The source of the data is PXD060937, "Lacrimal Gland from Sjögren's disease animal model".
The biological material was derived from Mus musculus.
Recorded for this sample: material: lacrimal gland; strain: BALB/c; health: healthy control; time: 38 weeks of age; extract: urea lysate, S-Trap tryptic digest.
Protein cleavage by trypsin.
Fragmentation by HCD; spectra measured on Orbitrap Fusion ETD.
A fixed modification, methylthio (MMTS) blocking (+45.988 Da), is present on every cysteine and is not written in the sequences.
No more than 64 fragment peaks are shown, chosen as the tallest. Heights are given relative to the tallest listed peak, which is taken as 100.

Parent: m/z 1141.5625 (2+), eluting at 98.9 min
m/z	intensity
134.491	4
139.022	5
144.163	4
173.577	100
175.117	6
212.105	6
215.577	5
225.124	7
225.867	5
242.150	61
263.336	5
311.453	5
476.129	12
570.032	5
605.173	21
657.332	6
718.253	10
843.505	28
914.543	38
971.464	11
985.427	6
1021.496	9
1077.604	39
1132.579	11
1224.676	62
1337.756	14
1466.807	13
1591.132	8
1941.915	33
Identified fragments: y1 175.117, y8 843.505, y9 914.543, y10 1077.604, y11 1224.676, y12 1337.756, y13 1466.807, y17 1941.915, y17²⁺ 971.464, b2 242.150, b2-NH3 225.124, int PN 212.105, int PNCD 476.129, int PNCDE 605.173, int PNCDEI 718.253
Best candidate: IQVPNCDEIFYAGTGNLLLR
Match probability: 90%
Runners-up: n/a
PTMs: only the fixed ones | Molecular formula: C101H160N26O30S2 | Calculated monoisotopic mass: 2281.1235 Da | Backbone bonds with an ion: 9 of 19 | Measured neutral mass: 2281.110 Da